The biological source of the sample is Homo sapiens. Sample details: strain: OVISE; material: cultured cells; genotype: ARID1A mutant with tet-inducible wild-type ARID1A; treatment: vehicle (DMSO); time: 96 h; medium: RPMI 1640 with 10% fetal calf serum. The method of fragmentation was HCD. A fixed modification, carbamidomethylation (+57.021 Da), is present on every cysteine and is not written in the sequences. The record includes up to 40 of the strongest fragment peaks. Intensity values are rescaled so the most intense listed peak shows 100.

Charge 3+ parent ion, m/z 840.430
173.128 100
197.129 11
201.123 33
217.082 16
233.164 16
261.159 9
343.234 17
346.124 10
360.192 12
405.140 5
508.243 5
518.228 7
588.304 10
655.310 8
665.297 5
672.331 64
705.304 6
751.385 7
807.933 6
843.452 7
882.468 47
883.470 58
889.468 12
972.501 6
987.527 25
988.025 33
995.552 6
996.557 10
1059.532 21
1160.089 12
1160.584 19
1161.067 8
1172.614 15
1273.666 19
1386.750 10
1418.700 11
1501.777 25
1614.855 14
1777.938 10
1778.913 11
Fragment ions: 173.128 a2, 197.129 internal PV, 201.123 b2, 217.082 internal TD, 343.234 y3, 346.124 internal TDE, 360.192 internal PVY, 588.304 internal PVYID, 751.385 y13 2+, 807.933 y14 2+, 843.452 y7, 889.468 y15 2+, 972.501 y8, 987.527 y17 2+, 988.025 y17 2+ M+1, 1059.532 y9, 1160.089 y20 2+, 1160.584 y20 2+ M+1, 1172.614 y10, 1273.666 y11, 1386.750 y12, 1501.777 y13, 1614.855 y14, 1777.938 y15
Putative IDs: {"TVTDEPVYIDLTLSENKEEPVK": "high"}
Bonds covered: 12 of 21; Source protein: WD repeat-containing protein 43 (WDR43, Q15061); Residues: 265-286; Measured neutral mass: 2518.268 Da